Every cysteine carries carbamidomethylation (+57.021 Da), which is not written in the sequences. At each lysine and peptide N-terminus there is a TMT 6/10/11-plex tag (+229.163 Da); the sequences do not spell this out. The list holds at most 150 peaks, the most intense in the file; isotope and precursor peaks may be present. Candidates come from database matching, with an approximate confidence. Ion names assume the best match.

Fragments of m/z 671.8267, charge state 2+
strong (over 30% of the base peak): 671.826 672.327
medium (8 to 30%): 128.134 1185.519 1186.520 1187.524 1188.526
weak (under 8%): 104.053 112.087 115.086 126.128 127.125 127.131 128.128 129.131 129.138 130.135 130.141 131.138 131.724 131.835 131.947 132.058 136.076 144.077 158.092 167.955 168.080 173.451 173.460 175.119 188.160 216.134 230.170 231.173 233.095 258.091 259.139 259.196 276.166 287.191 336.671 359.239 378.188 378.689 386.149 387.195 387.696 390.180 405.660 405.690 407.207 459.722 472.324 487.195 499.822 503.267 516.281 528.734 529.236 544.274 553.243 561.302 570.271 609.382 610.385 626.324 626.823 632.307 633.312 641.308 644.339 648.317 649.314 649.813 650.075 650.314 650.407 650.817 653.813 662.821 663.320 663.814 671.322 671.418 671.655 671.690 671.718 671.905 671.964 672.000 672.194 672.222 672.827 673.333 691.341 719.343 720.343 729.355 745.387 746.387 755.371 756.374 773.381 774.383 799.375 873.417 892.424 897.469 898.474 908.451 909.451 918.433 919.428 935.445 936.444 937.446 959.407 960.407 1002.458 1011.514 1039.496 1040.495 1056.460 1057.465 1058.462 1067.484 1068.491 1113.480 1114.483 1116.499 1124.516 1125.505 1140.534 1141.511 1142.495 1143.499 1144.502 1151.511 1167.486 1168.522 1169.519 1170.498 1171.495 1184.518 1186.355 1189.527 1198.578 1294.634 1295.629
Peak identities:
m/z 175.119: y1
m/z 276.166: y2
m/z 407.207: y3
m/z 570.271: y4
m/z 799.375: y6
m/z 959.407: y7
m/z 1056.460: y8
m/z 528.734: y8(2+)
m/z 287.191: b1
m/z 544.274: b3
m/z 773.381: b5
m/z 936.444: b6
m/z 1067.484: b7
m/z 1168.522: b8
m/z 158.092: y1-NH3
m/z 259.139: y2-NH3
m/z 390.180: y3-NH3
m/z 553.243: y4-NH3
m/z 755.371: b5-H2O
m/z 918.433: b6-H2O
m/z 1151.511: b8-NH3
m/z 259.196: a1
m/z 516.281: a3
m/z 745.387: a5
m/z 908.451: a6
m/z 1039.496: a7
m/z 1140.534: a8
m/z 662.821: precursor-H2O(2+)
m/z 671.826: precursor(2+)
m/z 386.149: PCQ internal
m/z 487.195: PCQT internal
m/z 104.053: M immonium
m/z 112.087: R-NH3 immonium
m/z 136.076: Y immonium
m/z 230.170: whole tag
m/z 126.128: reporter ion
m/z 127.125: reporter ion
m/z 127.131: reporter ion
m/z 128.128: reporter ion
m/z 128.134: reporter ion
m/z 129.131: reporter ion
m/z 129.138: reporter ion
m/z 130.135: reporter ion
m/z 130.141: reporter ion
m/z 131.138: reporter ion
m/z 231.173: whole tag isotope
m/z 529.236: y8(2+) isotope
m/z 663.320: precursor-H2O(2+) isotope
m/z 746.387: a5 isotope
m/z 756.374: b5-H2O isotope
m/z 774.383: b5 isotope
m/z 909.451: a6 isotope
m/z 937.446: b6 isotope
m/z 960.407: y7 isotope
m/z 1040.495: a7 isotope
m/z 1057.465: y8 isotope
m/z 1058.462: y8 2nd isotope
m/z 1068.491: b7 isotope
m/z 1169.519: b8 isotope
Match: GPCQTYMTR
P(correct): 99%
Chemical formula: C53[13C]4H92N15[15N]O17S2; Theoretical neutral mass: 1341.6372 Da; Precursor mass error: +1.2 ppm; Intensity explained: 50%; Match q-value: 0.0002; Organism: Homo sapiens; Precursor neutral mass: 1341.639 Da

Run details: Organism(s): Homo sapiens. Sample conditions: material: sperm from semen; clinical group: normal. Digest: trypsin. The instrument was Orbitrap Fusion, and the fragmentation method was HCD.